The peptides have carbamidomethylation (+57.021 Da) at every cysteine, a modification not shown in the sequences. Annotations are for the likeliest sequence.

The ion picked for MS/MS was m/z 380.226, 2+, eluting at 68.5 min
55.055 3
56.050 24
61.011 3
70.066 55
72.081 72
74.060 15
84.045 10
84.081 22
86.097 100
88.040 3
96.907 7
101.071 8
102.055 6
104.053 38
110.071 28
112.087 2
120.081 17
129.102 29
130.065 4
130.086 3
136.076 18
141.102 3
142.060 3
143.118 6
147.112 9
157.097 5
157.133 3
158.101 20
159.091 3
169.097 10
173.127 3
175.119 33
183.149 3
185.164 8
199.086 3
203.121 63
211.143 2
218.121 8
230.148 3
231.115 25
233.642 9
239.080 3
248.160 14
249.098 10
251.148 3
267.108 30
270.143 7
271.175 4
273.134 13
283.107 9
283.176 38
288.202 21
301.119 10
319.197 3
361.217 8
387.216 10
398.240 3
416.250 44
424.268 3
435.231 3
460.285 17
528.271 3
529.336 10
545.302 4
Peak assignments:
147.112 y1
248.160 y2
319.197 y3
416.250 y4
529.336 y5
231.115 b2
129.102 y1-18
130.086 y1-17
230.148 y2-18
398.240 y4-18
203.121 a2
141.102 internal-PA-28
169.097 internal-PA
183.149 internal-IP-28
211.143 internal-IP
270.143 internal-PAT
70.066 immonium P
72.081 immonium V
74.060 immonium T
84.081 immonium K-17
86.097 immonium L/I
104.053 immonium M
Best candidate: MVIPATK [firm, 99%]
Elemental formula: C34H62N8O9S; Observed mass: 758.437 Da; Stretches of unproven order: M1-V2

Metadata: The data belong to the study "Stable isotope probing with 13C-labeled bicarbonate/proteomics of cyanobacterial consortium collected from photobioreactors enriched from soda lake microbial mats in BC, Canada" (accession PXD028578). Experimental condition: organism: cyanobacterial consortium (Candidatus Phormidium alkaliphilum with heterotrophic bacteria); material: cell pellet; treatment: 13C-bicarbonate (2% 13C); setting: stirred photobioreactor, 16:8 h light:dark. For digestion, trypsin was used. The peptide ions were fragmented by HCD; the mass spectrometer was Q Exactive.